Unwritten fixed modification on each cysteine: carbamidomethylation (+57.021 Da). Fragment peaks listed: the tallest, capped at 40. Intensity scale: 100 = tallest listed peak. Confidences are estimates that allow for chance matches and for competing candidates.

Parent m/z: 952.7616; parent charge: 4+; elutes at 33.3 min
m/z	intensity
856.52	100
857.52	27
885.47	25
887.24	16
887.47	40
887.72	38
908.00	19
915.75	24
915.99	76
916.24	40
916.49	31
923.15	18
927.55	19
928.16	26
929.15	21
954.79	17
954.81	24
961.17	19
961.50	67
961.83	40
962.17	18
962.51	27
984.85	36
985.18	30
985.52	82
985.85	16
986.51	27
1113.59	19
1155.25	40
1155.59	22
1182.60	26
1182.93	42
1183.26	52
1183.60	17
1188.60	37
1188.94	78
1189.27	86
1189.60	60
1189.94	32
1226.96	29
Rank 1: VKDVRWPTETDVSSAKNVVLPTETEVAPAKDVTLL
P(correct): 0.60
Interpreted peaks: [(856.52, "y8"), (927.55, "y9"), (1155.59, "y11"), (1113.59, "b20^2"), (857.52, "y8 M+1")]

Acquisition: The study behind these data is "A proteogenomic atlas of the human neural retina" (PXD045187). Sample origin: Homo sapiens. Recorded for this sample: material: neural retina; clinical group: healthy (no visual impairment). Proteins were digested with chymotrypsin. Instrument used: timsTOF Pro 2. Low-resolution MS/MS; allow 0.5 m/z on fragment masses.